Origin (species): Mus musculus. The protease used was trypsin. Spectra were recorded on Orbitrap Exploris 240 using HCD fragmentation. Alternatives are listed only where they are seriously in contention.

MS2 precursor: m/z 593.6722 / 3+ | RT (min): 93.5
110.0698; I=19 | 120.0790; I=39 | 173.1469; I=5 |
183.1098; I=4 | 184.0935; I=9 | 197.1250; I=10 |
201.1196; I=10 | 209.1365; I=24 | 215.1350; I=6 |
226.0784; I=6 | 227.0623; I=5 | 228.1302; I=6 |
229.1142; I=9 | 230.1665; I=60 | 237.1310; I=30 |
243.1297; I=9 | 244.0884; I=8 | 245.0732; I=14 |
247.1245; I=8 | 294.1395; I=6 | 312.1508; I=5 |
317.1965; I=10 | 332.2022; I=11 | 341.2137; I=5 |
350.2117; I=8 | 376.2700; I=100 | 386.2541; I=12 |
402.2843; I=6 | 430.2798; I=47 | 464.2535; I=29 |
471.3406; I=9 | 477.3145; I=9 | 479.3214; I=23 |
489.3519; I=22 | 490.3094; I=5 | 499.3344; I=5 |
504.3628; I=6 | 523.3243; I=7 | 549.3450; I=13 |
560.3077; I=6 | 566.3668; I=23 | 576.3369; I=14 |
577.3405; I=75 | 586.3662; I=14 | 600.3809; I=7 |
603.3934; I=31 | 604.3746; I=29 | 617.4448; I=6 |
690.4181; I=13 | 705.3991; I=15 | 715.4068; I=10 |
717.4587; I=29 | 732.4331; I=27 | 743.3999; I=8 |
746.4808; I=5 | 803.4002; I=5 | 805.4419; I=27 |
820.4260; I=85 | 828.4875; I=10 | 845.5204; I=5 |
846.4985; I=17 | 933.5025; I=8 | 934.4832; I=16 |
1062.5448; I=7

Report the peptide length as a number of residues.
13 residues in total.

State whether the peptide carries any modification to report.
Yes, the peptide carries a TMT 6/10/11-plex tag on K13.

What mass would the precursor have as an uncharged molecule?
1777.995 Da, where the mass equals 3 times (m/z − 1.00728).

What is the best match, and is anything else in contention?
1. HVLNLLDEIENIK[+229.1629], 99%

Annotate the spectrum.
immonium H (110.0698), int. LD-CO (201.1196), a2 (209.1365), int. EI-CO (215.1350), int. EN-H2O (226.0784), int. DE-H2O (227.0623), int. LN (228.1302), int. LD (229.1142), whole tag (230.1665), b2 (237.1310), int. EI (243.1297), int. EN (244.0884), int. DE (245.0732), b3-H2O (332.2022), int. LNL (341.2137), b3 (350.2117), y1 (376.2700), b4 (464.2535), y2-H2O (471.3406), y2 (489.3519), a5 (549.3450), b5-NH3 (560.3077), b5 (577.3405), y3-NH3 (586.3662), y3 (603.3934), b6 (690.4181), y4 (732.4331), b7 (805.4419), y5-NH3 (828.4875), y5 (845.5204), b8 (934.4832)

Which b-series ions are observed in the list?
b2, b3, b4, b5, b6, b7 and b8.

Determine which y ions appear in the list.
y1, y2, y3, y4 and y5.

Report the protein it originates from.
Exocyst complex component 4 (Exoc4, O35382), residues 123 to 135.